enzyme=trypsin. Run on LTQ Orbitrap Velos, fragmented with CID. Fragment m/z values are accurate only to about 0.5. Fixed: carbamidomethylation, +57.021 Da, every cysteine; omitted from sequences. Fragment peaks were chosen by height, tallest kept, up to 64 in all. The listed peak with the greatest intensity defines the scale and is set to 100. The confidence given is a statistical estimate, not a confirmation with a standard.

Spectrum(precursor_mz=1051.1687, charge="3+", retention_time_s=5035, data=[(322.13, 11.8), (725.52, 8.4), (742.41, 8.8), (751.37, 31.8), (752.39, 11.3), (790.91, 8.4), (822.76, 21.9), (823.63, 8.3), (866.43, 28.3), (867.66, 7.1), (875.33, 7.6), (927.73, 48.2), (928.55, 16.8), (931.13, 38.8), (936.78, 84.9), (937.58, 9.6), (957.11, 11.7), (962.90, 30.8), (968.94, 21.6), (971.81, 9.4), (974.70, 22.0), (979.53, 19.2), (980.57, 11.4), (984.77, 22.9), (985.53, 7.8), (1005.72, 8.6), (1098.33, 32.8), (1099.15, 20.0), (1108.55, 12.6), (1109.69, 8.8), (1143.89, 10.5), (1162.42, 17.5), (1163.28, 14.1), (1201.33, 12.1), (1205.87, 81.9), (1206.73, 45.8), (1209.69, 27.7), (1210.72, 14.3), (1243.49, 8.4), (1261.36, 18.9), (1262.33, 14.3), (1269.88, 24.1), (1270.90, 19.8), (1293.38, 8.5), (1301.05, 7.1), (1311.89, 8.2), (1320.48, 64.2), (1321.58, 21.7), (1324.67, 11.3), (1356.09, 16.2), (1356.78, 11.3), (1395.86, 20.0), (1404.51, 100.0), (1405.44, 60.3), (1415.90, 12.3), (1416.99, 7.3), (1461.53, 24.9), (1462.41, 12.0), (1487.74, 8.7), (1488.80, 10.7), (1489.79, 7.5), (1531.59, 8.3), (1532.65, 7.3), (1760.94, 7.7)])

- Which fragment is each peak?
  322.13: y2 +FR; 751.37: y6; 866.43: y7 +D; 979.53: y8 +L; 1108.55: y9 +E; 1209.69: y10 +T; 1324.67: y11 +D; 1487.74: y12 +Y; 822.76: y13^2+ +R; 927.73: y15^2+ +PL; 984.77: y16^2+ +N; 1098.33: y18^2+ +IN; 1162.42: y19^2+ +Q; 1205.87: y20^2+ +S; 1269.88: y21^2+ +Q; 1320.48: y22^2+ +T; 1356.09: y23^2+ +A; 1404.51: y24^2+ +P; 936.78: y24^3+; 1461.53: y25^2+ +N; 974.70: y25^3+; 742.41: b7; 971.81: b17^2+; 1143.89: b20^2+ +TEL; 1201.33: b21^2+ +D; 1415.90: b25^2+; 962.90: b17-18^2+; 752.39: y6 iso1; 980.57: y8 iso1; 1109.69: y9 iso1; 1210.72: y10 iso1

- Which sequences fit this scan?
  {"TENPATQSQINNPLRYDTELDNSIDFR": "99%"}